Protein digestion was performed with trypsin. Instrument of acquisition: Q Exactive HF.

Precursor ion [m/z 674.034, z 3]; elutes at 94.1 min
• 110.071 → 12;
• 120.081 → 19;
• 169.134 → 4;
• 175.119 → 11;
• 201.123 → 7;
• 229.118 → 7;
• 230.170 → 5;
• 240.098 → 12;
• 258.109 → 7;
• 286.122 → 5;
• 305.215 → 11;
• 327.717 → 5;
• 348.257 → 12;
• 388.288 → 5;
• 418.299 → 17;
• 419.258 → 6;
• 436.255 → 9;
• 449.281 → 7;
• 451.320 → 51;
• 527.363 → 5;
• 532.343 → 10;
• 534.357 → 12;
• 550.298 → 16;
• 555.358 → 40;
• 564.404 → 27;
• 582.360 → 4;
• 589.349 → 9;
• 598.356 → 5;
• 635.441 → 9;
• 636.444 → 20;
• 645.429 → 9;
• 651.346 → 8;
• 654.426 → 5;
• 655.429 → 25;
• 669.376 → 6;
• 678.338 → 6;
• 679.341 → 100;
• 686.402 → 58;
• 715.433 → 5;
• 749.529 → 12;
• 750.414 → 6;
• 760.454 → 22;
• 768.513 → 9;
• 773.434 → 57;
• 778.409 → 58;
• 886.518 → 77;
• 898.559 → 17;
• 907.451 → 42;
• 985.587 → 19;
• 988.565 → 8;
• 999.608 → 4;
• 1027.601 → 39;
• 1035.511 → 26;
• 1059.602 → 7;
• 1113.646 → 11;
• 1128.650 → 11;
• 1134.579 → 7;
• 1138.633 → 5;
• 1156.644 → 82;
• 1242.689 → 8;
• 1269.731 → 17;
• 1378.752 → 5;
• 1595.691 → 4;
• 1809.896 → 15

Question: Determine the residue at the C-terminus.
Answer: R, that is, arginine.

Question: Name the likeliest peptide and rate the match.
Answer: [TMTpro]-MNEVEQVLSPGMLLR
Match probability: 99%
Not ruled out: n/a

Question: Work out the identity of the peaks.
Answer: 175.119 = y1; 589.349 = y5; 686.402 = y6; 773.434 = y7; 886.518 = y8; 985.587 = y9; 1113.646 = y10; 1242.689 = y11; 436.255 = b1; 550.298 = b2; 679.341 = b3; 778.409 = b4; 907.451 = b5; 1035.511 = b6; 1134.579 = b7; 669.376 = y6-NH3; 651.346 = a3; 750.414 = a4; 201.123 = internal-LS; 229.118 = internal-EV; 240.098 = internal-EQ-H2O; 258.109 = internal-EQ; 286.122 = internal-PGM; 305.215 = tag ion

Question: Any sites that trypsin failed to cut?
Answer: Count: 0.

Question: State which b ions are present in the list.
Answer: b1, b2, b3, b4, b5, b6 and b7.

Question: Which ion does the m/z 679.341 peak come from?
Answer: Ion: b3. m/z: 679.341. Corresponds to the first 3 residues (MNE), charge 1+.

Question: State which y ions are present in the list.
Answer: y1, y5, y6, y7, y8, y9, y10 and y11.